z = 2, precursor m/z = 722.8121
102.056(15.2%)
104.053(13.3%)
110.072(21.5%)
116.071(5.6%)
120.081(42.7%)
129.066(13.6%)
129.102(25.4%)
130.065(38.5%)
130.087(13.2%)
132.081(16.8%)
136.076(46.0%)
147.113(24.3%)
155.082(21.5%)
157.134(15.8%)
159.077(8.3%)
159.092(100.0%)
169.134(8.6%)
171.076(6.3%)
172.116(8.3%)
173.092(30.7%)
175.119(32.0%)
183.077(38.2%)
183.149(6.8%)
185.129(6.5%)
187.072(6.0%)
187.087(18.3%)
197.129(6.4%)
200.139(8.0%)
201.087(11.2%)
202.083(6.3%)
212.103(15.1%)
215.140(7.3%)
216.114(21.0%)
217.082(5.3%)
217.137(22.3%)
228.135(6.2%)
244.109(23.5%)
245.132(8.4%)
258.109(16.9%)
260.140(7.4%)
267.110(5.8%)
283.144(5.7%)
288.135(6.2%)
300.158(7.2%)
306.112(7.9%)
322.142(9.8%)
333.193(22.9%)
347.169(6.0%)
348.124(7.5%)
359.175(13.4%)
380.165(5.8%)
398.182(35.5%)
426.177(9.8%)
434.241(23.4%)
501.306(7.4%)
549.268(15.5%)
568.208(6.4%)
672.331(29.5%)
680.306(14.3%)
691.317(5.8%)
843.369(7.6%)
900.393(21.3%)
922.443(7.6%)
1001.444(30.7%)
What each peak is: 147.113 is y1 +K | 333.193 is y2 +W | 434.241 is y3 +T | 549.268 is y4 +D | 680.306 is y5 +M | 843.369 is y6 +Y | 900.393 is y7 +G | 1001.444 is y8 +T | 201.087 is b2 +EA | 258.109 is b3 +G | 129.102 is y1-18 | 130.087 is y1-17 | 183.077 is b2-18 | 426.177 is b4-18 | 102.056 is a1 | 173.092 is a2 | 129.066 is int(AG) | 159.077 is int(TG) | 216.114 is int(GW-28) | 217.082 is int(DT) | 244.109 is int(GW) | 260.140 is int(WT-28) | 288.135 is int(WT) | 322.142 is int(TGY) | 348.124 is int(MDT) | 104.053 is immonium M | 136.076 is immonium Y | 159.092 is immonium W
Top candidate: EAGWTGYMDTWK (confidence 99%)
Mods: none | Molecular formula: C66H89N15O20S | Monoisotopic mass: 1443.6129 Da | Precursor error: -2.3 ppm | Bonds covered: 10 of 11 | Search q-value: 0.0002 | From protein: NAD dependent epimerase/dehydratase (NCU00884, Q7SFE7) | Species: Neurospora crassa | Measured neutral mass: 1443.610 Da | Residues the ladder does not order: E1-A2

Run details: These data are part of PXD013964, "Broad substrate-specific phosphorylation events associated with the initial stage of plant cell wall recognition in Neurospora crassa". The sample is from Neurospora crassa. Conditions of this sample: strain: FGSC 2489; genotype: wild type; medium: Vogel's salts, pre-grown on 2% sucrose; treatment: D-galacturonic acid + L-rhamnose; dose: 1 mM each; time: 2 minute. The proteins were cleaved with trypsin. Recorded on Q Exactive.